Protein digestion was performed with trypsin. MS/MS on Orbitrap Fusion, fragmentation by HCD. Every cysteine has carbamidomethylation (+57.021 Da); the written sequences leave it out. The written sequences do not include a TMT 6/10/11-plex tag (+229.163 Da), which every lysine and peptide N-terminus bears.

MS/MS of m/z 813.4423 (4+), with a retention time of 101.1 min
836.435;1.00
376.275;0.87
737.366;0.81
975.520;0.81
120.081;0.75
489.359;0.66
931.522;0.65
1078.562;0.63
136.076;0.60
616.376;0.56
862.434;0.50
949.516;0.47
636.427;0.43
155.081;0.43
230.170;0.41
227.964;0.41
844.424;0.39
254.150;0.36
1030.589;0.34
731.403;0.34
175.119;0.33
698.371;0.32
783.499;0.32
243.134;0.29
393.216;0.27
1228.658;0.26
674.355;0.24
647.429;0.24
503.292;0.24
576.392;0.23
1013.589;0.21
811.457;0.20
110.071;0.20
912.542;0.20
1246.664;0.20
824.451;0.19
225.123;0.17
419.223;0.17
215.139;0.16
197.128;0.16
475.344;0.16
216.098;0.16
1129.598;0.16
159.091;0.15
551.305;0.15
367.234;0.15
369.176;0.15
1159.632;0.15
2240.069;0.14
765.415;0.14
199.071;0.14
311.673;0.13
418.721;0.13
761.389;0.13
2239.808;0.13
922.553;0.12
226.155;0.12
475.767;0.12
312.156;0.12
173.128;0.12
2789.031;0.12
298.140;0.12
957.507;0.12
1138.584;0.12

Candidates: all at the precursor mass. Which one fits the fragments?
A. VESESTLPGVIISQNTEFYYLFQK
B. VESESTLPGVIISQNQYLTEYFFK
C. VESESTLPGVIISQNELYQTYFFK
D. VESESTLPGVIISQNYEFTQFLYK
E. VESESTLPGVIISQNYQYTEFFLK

E = VESESTLPGVIISQNYQYTEFFLK.

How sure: fairly confident
Annotated peaks:
ion	m/z
y1	376.28
b7	975.52
immonium F	120.08
y2	489.36
immonium Y	136.08
b6	862.43
y3	636.43
cleaved tag	230.17
b6-18	844.42
internal-PGV	254.15
y4	783.50
b10	1228.66
b4	674.36
y6	1013.59
y5	912.54
b9	1129.60
internal-LPGV	367.23
y7-17	1159.63
b5	761.39
b7-18	957.51